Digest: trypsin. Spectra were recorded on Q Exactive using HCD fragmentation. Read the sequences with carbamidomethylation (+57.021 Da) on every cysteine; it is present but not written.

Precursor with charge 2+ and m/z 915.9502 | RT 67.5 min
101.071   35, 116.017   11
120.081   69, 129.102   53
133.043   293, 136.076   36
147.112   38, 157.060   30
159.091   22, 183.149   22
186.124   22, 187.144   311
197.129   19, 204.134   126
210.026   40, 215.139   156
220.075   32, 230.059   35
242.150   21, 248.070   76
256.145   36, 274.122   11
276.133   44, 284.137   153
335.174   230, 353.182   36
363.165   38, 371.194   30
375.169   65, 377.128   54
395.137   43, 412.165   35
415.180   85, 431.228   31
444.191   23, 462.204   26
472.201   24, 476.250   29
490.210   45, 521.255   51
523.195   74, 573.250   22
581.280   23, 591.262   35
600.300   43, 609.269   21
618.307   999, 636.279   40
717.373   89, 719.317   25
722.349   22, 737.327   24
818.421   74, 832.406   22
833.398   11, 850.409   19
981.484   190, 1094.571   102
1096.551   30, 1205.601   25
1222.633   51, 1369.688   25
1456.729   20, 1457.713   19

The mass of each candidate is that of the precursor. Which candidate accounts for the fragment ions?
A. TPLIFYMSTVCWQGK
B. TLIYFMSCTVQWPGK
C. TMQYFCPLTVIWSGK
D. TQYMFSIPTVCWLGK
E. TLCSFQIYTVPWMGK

Candidate E: TLCSFQIYTVPWMGK. b and y ions matched to peaks: 2 for A, 3 for B, 2 for C, 2 for D and 18 for E.

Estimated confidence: 99%
What each peak is: 147.112 -> y1, 204.134 -> y2, 335.174 -> y3, 521.255 -> y4, 618.307 -> y5, 717.373 -> y6, 818.421 -> y7, 981.484 -> y8, 1094.571 -> y9, 1222.633 -> y10, 1369.688 -> y11, 1456.729 -> y12, 215.139 -> b2, 375.169 -> b3, 462.204 -> b4, 609.269 -> b5, 737.327 -> b6, 850.409 -> b7, 129.102 -> y1-H2O, 186.124 -> y2-H2O, 1205.601 -> y10-NH3, 197.129 -> b2-H2O, 444.191 -> b4-H2O, 591.262 -> b5-H2O, 719.317 -> b6-H2O, 832.406 -> b7-H2O, 187.144 -> a2, 220.075 -> int. CS-CO, 230.059 -> int. CS-H2O, 242.150 -> int. QI, 248.070 -> int. CS, 256.145 -> int. PW-CO, 274.122 -> int. LC, 276.133 -> int. FQ, 284.137 -> int. PW, 363.165 -> int. SFQ, 377.128 -> int. CSF-H2O, 395.137 -> int. CSF, 415.180 -> int. PWM, 472.201 -> int. PWMG, 476.250 -> int. SFQI, 523.195 -> int. CSFQ, 101.071 -> Imm-Q, 120.081 -> Imm-F, 133.043 -> Imm-C(cam), 136.076 -> Imm-Y, 159.091 -> Imm-W